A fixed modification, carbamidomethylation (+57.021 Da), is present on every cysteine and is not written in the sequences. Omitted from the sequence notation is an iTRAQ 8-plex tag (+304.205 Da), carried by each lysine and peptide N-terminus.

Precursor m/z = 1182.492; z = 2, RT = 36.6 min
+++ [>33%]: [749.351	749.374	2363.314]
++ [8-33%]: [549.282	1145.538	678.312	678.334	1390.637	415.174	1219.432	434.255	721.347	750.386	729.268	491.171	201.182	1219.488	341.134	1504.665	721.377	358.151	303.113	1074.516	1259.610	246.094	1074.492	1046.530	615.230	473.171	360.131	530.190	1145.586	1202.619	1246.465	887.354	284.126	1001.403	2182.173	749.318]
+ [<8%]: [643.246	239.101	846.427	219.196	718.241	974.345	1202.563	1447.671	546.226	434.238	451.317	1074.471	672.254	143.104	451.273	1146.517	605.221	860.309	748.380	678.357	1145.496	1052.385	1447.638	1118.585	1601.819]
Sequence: EDEAPPMAGGMGGMGGMGGMGY
Confidence: 99%
PTMs: only the fixed ones
Calculated mass: 2362.9667 Da
Share of listed intensity explained: 41%
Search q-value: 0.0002
Protein match: Chaperonin CPN60-2 (Ahy_A09g042888, A0A445BH25)
Location: 559-580
Protein's organism: Arachis hypogaea
Observed mass: 2362.969 Da
Residues the ladder does not order: P6-M7, M17-M20, G21-Y22
Explained peaks: 239.101 = y2, 615.230 = y6, 672.254 = y7, 729.268 = y8, 860.309 = y9, 974.345 = y11, 1219.432 = y14, 434.255 = b1, 549.282 = b2, 678.334 = b3, 749.351 = b4, 846.427 = b5, 1074.516 = b7, 1145.538 = b8, 1202.563 = b9, 1259.610 = b10, 1390.637 = b11, 1447.638 = b12, 1504.665 = b13, 303.113 = internal GGMG

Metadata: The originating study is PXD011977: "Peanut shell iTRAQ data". Sample origin: Arachis hypogaea. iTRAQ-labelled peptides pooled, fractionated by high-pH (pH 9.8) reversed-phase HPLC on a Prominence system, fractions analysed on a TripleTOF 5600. Experimental condition: run type: fraction series; material: shell; extract: high-pH reversed-phase peptide fraction; itraq channels: mixed treatment conditions. The protein sample was treated with trypsin for digestion. The instrument was TripleTOF 5600.